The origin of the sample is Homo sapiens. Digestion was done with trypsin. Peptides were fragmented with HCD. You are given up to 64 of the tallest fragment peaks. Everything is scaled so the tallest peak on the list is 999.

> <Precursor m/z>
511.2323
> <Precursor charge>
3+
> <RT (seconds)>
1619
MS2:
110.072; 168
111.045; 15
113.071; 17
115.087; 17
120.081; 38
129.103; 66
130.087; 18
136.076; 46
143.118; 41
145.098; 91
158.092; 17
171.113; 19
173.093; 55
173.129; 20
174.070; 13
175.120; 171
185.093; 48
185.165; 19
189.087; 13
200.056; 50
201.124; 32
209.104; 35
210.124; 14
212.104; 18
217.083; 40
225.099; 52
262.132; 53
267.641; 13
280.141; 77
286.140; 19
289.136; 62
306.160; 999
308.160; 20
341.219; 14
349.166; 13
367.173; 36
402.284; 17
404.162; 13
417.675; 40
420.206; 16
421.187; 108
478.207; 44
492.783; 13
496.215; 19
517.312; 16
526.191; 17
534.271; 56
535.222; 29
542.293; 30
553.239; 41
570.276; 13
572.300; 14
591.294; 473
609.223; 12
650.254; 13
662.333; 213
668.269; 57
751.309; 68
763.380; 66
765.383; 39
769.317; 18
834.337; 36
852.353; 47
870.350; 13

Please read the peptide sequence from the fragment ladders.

The 3+ precursor at m/z 511.2323 corresponds to a neutral mass of 1530.675 Da.

The y series goes from the C-terminus, and its starting value is water plus a proton (19.018):
y1 175.120: +156.102 = R
y2 306.160: +131.040 = M
y3 421.187: +115.027 = D
y4 534.271: +113.084 = L/I
y5 591.294: +57.023 = G
y6 662.333: +71.039 = A
y7 763.380: +101.047 = T
Gap from the last y ion to MH+: 768.30 = a gap that this step does not resolve

The b ladder begins at 1.007 (a proton) and is read from the N-terminus:
b? 280.141: +279.134 = a gap that this step does not resolve
b? 367.173: +87.032 = S
b? 496.215: +129.042 = E
b? 553.239: +57.024 = G
b? 668.269: +115.030 = a mass that would fit D
b? 769.317: +101.048 = T

These singly charged ions give only part of the sequence: [279.134]SEG[115.030]TTAGLDMR. L stands for leucine or isoleucine, which have the same mass.

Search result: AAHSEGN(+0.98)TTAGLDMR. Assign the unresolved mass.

Gap 279.134 -> AAH (279.133)
Gap 115.030 -> N(+0.98) (115.027)
Calculated mass 1530.673 Da; observed 1530.675 Da.

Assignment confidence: 99%
Peak assignments:
y1: 175.120
y2: 306.160
y3: 421.187
y4: 534.271
y4++: 267.641
y5: 591.294
y6: 662.333
y7: 763.380
b3: 280.141
b4: 367.173
b5: 496.215
b6: 553.239
b7: 668.269
b8: 769.317
y1-NH3: 158.092
y2-NH3: 289.136
y3-NH3: 404.162
b3-H2O: 262.132
b4-H2O: 349.166
b5-H2O: 478.207
b6-H2O: 535.222
b7-H2O: 650.254
b8-H2O: 751.309
b9-H2O: 852.353
a2: 115.087
internal-GL-CO: 143.118
internal-TA-CO: 145.098
internal-GL: 171.113
internal-TA: 173.093
internal-SE-CO: 189.087
internal-AH: 209.104
internal-SE: 217.083
internal-HS: 225.099
internal-GLD: 286.140
immonium H: 110.072